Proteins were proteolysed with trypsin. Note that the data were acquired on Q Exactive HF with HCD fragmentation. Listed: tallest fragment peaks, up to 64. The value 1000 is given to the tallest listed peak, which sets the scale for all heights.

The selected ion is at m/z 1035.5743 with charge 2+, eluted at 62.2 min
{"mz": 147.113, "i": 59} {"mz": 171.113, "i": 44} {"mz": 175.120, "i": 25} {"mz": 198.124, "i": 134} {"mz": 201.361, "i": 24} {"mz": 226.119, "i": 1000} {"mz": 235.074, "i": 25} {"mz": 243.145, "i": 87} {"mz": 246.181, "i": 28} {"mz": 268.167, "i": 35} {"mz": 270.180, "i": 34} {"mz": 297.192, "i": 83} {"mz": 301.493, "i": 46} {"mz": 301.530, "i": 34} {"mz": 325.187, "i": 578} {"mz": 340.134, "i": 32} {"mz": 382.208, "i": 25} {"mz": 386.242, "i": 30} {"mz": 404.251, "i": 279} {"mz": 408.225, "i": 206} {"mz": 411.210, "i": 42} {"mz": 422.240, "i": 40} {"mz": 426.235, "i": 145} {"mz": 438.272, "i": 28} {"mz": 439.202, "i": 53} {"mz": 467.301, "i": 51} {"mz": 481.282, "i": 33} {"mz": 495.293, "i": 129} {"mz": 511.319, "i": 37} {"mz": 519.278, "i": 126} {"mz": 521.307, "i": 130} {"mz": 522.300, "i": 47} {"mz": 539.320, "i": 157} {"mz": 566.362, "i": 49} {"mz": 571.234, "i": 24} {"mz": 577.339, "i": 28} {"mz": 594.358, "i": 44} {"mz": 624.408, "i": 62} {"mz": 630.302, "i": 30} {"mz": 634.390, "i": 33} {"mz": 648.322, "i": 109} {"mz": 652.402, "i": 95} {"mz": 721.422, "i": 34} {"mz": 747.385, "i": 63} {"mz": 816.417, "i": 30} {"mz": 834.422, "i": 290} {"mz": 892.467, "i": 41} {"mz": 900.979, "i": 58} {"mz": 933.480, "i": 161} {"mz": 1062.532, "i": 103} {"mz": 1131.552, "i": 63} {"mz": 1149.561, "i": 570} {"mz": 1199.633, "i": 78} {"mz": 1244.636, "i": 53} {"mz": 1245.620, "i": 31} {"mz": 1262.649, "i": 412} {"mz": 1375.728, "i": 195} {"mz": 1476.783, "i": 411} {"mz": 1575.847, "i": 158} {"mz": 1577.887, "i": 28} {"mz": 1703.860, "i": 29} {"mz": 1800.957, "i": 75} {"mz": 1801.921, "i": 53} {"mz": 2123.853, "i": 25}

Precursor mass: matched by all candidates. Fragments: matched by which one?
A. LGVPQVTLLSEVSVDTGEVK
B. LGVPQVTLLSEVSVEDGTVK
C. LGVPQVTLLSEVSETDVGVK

Answer B: LGVPQVTLLSEVSVEDGTVK. Series b and y, matched ions: 18 for A, 20 for B and 17 for C.

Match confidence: 0.99
Peak labels:
  147.113 y1+
  171.113 b2+
  198.124 internal-PQ-CO
  226.119 internal-PQ
  246.181 y2+
  270.180 b3+
  325.187 internal-VPQ
  382.208 internal-GVPQ
  386.242 y4-H2O+
  404.251 y4+
  426.235 internal-PQVT
  467.301 a5+
  495.293 b5+
  519.278 y5+
  539.320 internal-PQVTL
  566.362 a6+
  577.339 b6-NH3+
  594.358 b6+
  630.302 y6-H2O+
  648.322 y6+
  652.402 internal-PQVTLL
  747.385 y7+
  816.417 y8-H2O+
  834.422 y8+
  892.467 y17-NH3++
  900.979 y17++
  933.480 y9+
  1062.532 y10+
  1131.552 y11-H2O+
  1149.561 y11+
  1244.636 y12-H2O+
  1245.620 y12-NH3+
  1262.649 y12+
  1375.728 y13+
  1476.783 y14+
  1575.847 y15+
  1800.957 y17+